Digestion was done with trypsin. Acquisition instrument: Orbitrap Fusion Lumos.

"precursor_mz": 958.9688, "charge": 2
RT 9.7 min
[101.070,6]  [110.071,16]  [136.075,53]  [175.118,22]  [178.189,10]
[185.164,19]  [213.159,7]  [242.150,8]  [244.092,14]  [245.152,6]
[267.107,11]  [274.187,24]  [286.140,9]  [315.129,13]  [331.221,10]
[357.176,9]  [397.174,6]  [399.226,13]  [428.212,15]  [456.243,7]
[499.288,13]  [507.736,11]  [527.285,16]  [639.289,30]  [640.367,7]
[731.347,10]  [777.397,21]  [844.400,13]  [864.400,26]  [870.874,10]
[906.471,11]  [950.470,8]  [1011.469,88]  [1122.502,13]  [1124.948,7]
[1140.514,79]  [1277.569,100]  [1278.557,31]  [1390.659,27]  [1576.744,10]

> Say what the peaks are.
175.118 y1; 274.187 y2; 864.400 y8; 1011.469 y9; 1140.514 y10; 1277.569 y11; 639.289 y11^2; 1390.659 y12; 731.347 y13^2; 213.159 b2; 456.243 b4; 527.285 b5; 640.367 b6; 906.471 b8; 1122.502 y10-H2O; 185.164 a2; 499.288 a5; 242.150 LQ internal; 244.092 QD internal; 267.107 HE internal; 315.129 QDA internal; 357.176 LQD internal; 428.212 LQDA internal; 101.070 imm. Q; 110.071 imm. H

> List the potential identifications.
- VLQDAIHEFSGTSEEVR (prob. 99%)

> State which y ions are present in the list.
y1, y2, y8, y9, y10, y11, y12 and y13.